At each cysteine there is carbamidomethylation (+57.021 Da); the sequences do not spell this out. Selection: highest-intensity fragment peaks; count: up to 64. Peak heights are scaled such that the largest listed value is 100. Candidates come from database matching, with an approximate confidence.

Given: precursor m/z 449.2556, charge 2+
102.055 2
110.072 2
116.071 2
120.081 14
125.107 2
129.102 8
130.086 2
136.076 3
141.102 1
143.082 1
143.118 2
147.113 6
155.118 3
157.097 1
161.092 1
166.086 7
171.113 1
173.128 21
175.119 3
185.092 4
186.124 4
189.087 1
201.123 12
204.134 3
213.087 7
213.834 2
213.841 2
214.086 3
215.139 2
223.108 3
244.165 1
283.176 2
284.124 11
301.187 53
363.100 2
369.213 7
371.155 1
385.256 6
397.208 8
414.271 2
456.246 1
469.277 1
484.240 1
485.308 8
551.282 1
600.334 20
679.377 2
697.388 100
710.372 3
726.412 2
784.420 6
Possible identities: {"LSPDAIPGK": 0.99}
Mods: none; Elemental formula: C40H68N10O13; Precursor error: -0.1 ppm; Explained intensity: 78%; Protein match: Fatty acid synthase (FASN, P49327); Observed mass: 896.497 Da; Order not fixed by the main ion series: none
Peak assignments: y1-H2O = 129.102, y1-NH3 = 130.086, y1 = 147.113, int. SP-CO = 157.097, a2 = 173.128, int. SP = 185.092, y2-H2O = 186.124, b2 = 201.123, y2 = 204.134, int. PD = 213.087, y3-H2O = 283.176, int. PDA = 284.124, y3 = 301.187, int. SPDA = 371.155, int. PDAI = 397.208, y4 = 414.271, a5 = 456.246, b5 = 484.240, y5 = 485.308, int. PDAIPG = 551.282, y6 = 600.334, y7-H2O = 679.377, y7 = 697.388, y8 = 784.420

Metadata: The sample material stems from Homo sapiens. Conditions of this sample: strain: HEK293; material: cell lysate pull-down (bound fraction); extract: nanotrap immunoprecipitation. Digest: trypsin. Instrument for these spectra: Q Exactive HF. Charge deconvolution was applied to those fragments whose charge was readable.